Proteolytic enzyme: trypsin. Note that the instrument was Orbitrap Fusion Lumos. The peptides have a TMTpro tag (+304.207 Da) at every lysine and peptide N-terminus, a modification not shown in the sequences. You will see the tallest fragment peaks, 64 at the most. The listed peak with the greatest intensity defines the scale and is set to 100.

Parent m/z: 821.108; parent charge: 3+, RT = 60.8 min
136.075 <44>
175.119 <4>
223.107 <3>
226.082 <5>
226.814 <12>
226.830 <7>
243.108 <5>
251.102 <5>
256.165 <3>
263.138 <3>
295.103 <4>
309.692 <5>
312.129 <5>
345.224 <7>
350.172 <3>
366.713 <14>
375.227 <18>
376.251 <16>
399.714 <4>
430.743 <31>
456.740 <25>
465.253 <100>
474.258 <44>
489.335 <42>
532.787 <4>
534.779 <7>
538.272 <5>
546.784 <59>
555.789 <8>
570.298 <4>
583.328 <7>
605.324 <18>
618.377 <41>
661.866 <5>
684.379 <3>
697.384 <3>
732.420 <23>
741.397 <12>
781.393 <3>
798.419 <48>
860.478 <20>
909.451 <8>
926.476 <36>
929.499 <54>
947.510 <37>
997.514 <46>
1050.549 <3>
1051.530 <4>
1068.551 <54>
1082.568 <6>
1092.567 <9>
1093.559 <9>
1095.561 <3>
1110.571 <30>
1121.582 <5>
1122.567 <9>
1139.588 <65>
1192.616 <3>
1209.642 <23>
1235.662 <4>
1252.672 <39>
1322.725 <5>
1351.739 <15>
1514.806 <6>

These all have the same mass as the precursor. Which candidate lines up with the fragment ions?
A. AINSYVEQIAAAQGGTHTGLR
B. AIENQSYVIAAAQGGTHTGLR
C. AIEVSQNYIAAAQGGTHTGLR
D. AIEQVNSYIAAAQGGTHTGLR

B: AIENQSYVIAAAQGGTHTGLR. b and y ions that find a matching peak: 18 for A, 25 for B, 19 for C and 19 for D.

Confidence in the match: 99%
Peak annotations:
136.08	Imm-Y
175.12	y1
223.11	int. SY-CO
243.11	int. NQ
251.10	int. SY
256.17	int. IAA
263.14	int. YV
345.22	y3
350.17	int. SYV
376.25	b1
399.71	y8²⁺
489.34	b2
534.78	y11²⁺
570.30	y12²⁺
583.33	y5
618.38	b3
684.38	y6
732.42	b4
741.40	y7
781.39	y8-NH3
798.42	y8
860.48	b5
909.45	y9-NH3
926.48	y9
929.50	b6-H2O
947.51	b6
997.51	y10
1050.55	y11-H2O
1051.53	y11-NH3
1068.55	y11
1092.57	b7-H2O
1110.57	b7
1121.58	y12-H2O
1122.57	y12-NH3
1139.59	y12
1192.62	b8-NH3
1209.64	b8
1252.67	y13
1322.73	b9
1351.74	y14
1514.81	y15